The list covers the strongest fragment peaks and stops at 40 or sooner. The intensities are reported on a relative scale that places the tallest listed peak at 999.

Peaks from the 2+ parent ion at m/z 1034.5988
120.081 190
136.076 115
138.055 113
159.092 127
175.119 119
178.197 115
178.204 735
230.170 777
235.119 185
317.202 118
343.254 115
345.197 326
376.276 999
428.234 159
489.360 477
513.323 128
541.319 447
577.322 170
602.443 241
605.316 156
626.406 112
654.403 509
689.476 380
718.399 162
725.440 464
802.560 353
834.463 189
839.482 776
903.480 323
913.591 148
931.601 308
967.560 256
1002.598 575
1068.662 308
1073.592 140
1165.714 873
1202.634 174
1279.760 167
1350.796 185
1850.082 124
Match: (+229.16)-DM(+15.99)LLANPHELSLLK(+229.16)
Estimated confidence: secure
Modified residues: a TMT 6/10/11-plex tag on the N-terminus, oxidation on M2 and a TMT 6/10/11-plex tag on K14
Chemical formula: C87[13C]8H160N20[15N]2O26S
Mass error: +1.3 ppm
Cleavages seen: 12 of 13
Species: Mus musculus
Order not fixed by the main ion series: M2-L3
Peaks accounted for:
230.170,cleaved tag
235.119,PH internal
317.202,a1
345.197,b1
376.276,y1
428.234,b2-CH4SO
489.360,y2
541.319,b3-CH4SO
577.322,a3
602.443,y3
605.316,b3
654.403,b4-CH4SO
689.476,y4
718.399,b4
725.440,b5-CH4SO
802.560,y5
839.482,b6-CH4SO
903.480,b6
913.591,y6-H2O
931.601,y6
1002.598,precursor-CH4SO^2
1068.662,y7
1073.592,b8-CH4SO
1165.714,y8
1202.634,b9-CH4SO
1279.760,y9
1350.796,y10

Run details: The analysed material came from Mus musculus. The sample: run type: fraction series; material: liver; genotype: Hlcs floxed; time: 24 h fasted; tmt mix: eGFP-injected control and iCre-injected Hlcs liver knockout; fraction: 7. Proteolysis was carried out with trypsin. MS2 spectra: HCD, acquired on Orbitrap Fusion Lumos.